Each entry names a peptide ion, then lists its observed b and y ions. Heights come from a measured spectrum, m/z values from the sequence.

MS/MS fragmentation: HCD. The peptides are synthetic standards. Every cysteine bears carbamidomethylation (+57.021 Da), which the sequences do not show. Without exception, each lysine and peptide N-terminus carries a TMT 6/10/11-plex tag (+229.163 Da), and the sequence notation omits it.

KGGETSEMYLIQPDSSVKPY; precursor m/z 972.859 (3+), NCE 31
1554.8239 : 10 = b10;
1441.7397 : 10 = b9;
1362.7467 : 30 = y10;
1278.6764 : 20 = b8;
1249.6626 : 50 = y9;
1147.6359 : 20 = b7;
1121.6040 : 330 = y8;
1024.5513 : 20 = y7;
909.5243 : 70 = y6;
898.4869 : 190 = b12^2+;
834.4576 : 290 = b11^2+;
822.4922 : 30 = y5;
777.9155 : 1000 = b10^2+;
735.4603 : 30 = y4;
721.3735 : 1000 = b9^2+;
639.8419 : 490 = b8^2+;
636.3918 : 110 = y3;
625.3349 : 10 = y9^2+;
587.4281 : 20 = b1;
574.3216 : 200 = b7^2+;
561.3057 : 70 = y8^2+;
509.8003 : 20 = b6^2+;
466.2843 : 10 = b5^2+;
415.7604 : 20 = b4^2+;
279.1339 : 100 = y2

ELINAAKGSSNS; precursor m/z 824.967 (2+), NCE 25
1290.7214 : 125 = y11;
1177.6375 : 188 = y10;
1064.5533 : 375 = y9;
950.5104 : 125 = y8;
879.4733 : 250 = y7;
841.4981 : 188 = b6;
808.4362 : 250 = y6;
772.4459 : 1000 = b11^2+;
770.4610 : 250 = b5;
715.4244 : 312 = b10^2+;
699.4238 : 188 = b4;
671.9084 : 375 = b9^2+;
628.3923 : 250 = b8^2+;
599.8817 : 688 = b7^2+;
585.3809 : 562 = b3;
472.2969 : 375 = b2;
359.2128 : 438 = b1

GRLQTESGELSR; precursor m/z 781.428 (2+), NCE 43
1387.7379 : 90 = b11;
1187.6218 : 90 = b9;
1119.5641 : 110 = y10;
650.8566 : 120 = b10^2+;
648.3311 : 310 = y6;
594.3145 : 560 = b9^2+;
529.7932 : 200 = b8^2+;
457.7665 : 120 = b6^2+;
443.2928 : 120 = b2;
375.2350 : 410 = y3;
287.1917 : 150 = b1;
262.1510 : 120 = y2;
175.1190 : 1000 = y1

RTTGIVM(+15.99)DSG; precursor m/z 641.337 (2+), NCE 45
857.5406 : 300 = b6;
758.4722 : 940 = b5;
645.3881 : 760 = b4;
588.3667 : 30 = b3;
560.3051 : 50 = b8^2+;
502.7917 : 60 = b7^2+;
487.3190 : 50 = b2;
429.2740 : 790 = b6^2+;
425.1337 : 30 = y4;
386.2713 : 230 = b1;
379.7397 : 1000 = b5^2+;
278.0983 : 110 = y3;
163.0713 : 510 = y2

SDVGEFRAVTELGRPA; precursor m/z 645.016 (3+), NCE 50
913.5101 : 70 = y9;
864.4301 : 50 = b6;
842.4730 : 80 = y8;
751.4097 : 20 = y14^2+;
743.4046 : 120 = y7;
717.3616 : 340 = b5;
710.8671 : 40 = b11^2+;
673.3647 : 20 = y12^2+;
646.3458 : 20 = b10^2+;
642.3569 : 50 = y6;
608.8435 : 20 = y11^2+;
595.8220 : 20 = b9^2+;
588.3190 : 340 = b4;
546.2878 : 20 = b8^2+;
531.2976 : 220 = b3;
513.3143 : 150 = y5;
510.7692 : 70 = b7^2+;
457.2587 : 30 = y9^2+;
432.2292 : 940 = b2;
400.2303 : 90 = y4;
343.2088 : 30 = y3;
317.2022 : 140 = b1;
187.1077 : 1000 = y2;
172.1080 : 130 = y3^2+

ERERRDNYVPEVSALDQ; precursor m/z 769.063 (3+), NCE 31
1080.0558 : 444 = b16^2+;
1022.5423 : 444 = b15^2+;
966.0002 : 1000 = b14^2+;
957.4888 : 222 = y9;
930.4817 : 111 = b13^2+;
886.9657 : 222 = b12^2+;
837.4315 : 555 = b11^2+;
724.3838 : 555 = b9^2+;
674.8496 : 111 = b8^2+;
536.2964 : 222 = b6^2+;
262.1034 : 888 = y2;
147.0764 : 778 = y1